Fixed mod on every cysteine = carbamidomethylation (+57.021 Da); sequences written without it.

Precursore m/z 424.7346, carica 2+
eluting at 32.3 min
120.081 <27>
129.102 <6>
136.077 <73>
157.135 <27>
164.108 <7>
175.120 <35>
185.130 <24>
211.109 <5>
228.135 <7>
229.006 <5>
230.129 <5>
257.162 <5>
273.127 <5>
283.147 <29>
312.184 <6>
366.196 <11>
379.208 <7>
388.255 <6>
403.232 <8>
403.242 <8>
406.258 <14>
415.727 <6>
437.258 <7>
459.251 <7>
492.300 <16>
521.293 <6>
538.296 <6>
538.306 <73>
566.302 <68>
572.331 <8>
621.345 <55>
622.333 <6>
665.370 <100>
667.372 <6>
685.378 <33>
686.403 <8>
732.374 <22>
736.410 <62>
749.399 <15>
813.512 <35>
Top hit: VQELFGR - near certain
PTMs: none | Cleavages seen: 5 of 6 | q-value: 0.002 | Organism: Drosophila melanogaster | Precursor neutral mass: 847.455 Da
Peak assignments: 175.120 (y1) | 379.208 (y3) | 492.300 (y4) | 621.345 (y5) | 749.399 (y6) | 228.135 (b2) | 732.374 (y6-NH3) | 366.196 (y6-H2O^2+) | 211.109 (b2-NH3) | 415.727 (prec-H2O^2+) | 120.081 (immonium F)

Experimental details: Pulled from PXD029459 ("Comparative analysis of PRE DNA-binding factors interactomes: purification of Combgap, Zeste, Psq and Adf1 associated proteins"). This sample is of Drosophila melanogaster origin. Recorded for this sample: strain: S2 cells; material: nuclear extract; extract: immunoprecipitation eluate. Protease: trypsin. Spectra from Orbitrap Fusion Lumos.